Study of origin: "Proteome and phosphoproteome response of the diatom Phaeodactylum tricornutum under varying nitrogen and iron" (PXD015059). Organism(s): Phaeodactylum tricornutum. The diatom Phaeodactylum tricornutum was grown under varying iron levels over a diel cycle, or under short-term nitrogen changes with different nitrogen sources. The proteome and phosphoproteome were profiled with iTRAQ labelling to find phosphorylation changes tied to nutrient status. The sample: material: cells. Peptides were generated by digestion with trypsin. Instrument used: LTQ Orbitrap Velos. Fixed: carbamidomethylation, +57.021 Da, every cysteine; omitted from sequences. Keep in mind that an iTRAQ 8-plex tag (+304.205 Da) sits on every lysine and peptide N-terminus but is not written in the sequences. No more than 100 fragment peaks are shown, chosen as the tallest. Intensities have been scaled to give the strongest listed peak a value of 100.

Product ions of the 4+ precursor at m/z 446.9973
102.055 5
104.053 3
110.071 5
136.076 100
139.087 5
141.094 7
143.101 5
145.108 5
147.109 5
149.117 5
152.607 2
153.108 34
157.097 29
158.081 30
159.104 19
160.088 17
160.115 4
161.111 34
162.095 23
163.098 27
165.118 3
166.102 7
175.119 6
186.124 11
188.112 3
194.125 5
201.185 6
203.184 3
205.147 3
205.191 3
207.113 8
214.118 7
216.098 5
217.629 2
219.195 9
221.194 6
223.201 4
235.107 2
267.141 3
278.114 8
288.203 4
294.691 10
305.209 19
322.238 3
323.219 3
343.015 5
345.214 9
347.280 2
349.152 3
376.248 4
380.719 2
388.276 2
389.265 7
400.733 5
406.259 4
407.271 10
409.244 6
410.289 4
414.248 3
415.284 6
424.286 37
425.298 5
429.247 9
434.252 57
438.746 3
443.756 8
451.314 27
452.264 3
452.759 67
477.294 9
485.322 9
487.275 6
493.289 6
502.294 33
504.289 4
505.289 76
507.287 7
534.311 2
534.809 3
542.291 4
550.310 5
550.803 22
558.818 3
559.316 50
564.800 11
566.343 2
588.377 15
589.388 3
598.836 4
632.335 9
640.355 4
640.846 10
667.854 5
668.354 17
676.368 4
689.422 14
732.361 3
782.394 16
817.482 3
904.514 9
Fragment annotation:
y1 +K: 451.314
y2 +H: 588.377
y2 2+: 294.691
y3 +T: 689.422
y3 2+: 345.214
y4 +Q: 817.482
y4 2+: 409.244
y5 +S: 904.514
y5 2+: 452.759
y6 2+ +V: 502.294
y7 2+ +N: 559.316
y8 2+ +Y: 640.846
y9 2+ +A: 676.368
b1 +E: 434.252
b2 +A: 505.289
b3 +Y: 668.354
b4 +N: 782.394
y4-NH3 2+: 400.733
y5-H2O 2+: 443.756
y6-H2O 2+: 493.289
y7-H2O 2+: 550.310
y7-NH3 2+: 550.803
y8-NH3 2+: 632.335
y9-NH3 2+: 667.854
b2-H2O: 487.275
a1: 406.259
a2: 477.294
a3: 640.355
internal NV-CO: 186.124
internal AY-CO: 207.113
internal NV: 214.118
internal SQ: 216.098
internal AY: 235.107
internal YN: 278.114
internal AYN: 349.152
imm. E: 102.055
imm. H: 110.071
imm. Y: 136.076
intact tag: 305.209
ID: EAYNVSQTHK - 99%
Calculated mass: 1783.9678 Da
Intensity explained: 58%
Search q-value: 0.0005
Precursor neutral mass: 1783.960 Da